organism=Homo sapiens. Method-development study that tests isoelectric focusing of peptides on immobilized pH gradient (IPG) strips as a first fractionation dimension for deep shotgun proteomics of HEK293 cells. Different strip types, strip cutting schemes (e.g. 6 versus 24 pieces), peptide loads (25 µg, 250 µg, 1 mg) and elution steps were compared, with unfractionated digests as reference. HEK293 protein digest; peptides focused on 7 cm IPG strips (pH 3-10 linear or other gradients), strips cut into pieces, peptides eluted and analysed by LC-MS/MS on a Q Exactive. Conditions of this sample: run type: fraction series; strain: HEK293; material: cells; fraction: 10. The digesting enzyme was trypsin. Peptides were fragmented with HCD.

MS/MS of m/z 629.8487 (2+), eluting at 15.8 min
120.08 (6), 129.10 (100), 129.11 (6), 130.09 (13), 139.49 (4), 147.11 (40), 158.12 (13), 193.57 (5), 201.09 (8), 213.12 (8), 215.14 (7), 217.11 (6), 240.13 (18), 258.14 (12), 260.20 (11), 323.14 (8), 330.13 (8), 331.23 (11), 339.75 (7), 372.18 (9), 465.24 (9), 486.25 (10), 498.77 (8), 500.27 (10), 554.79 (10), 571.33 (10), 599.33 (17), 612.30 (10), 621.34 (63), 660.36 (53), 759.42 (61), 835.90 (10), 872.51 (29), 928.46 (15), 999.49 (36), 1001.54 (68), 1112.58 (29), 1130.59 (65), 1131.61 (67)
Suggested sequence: KEELVAEQ(+0.98)AIK
Estimated confidence: 0.50
Close rivals: KEELVAEQ(+0.98)ALK, probability 0.50
Leucine and isoleucine cannot be told apart here.
Assignments (first sequence): 147.11 y1 +K | 260.20 y2 +I | 331.23 y3 +A | 660.36 y6 +AEQ(+0.98) | 759.42 y7 +V | 872.51 y8 +L | 1001.54 y9 +E | 1130.59 y10 +E | 258.14 b2 +KE | 500.27 b4 +EL | 599.33 b5 +V | 928.46 b8 +AEQ(+0.98) | 999.49 b9 +A | 1112.58 b10 +I | 129.10 y1-H2O | 130.09 y1-NH3 | 240.13 b2-H2O | 621.34 precursor-NH3²⁺ | 201.09 int. AE | 330.13 int. AEQ(+0.98) | 372.18 int. EEL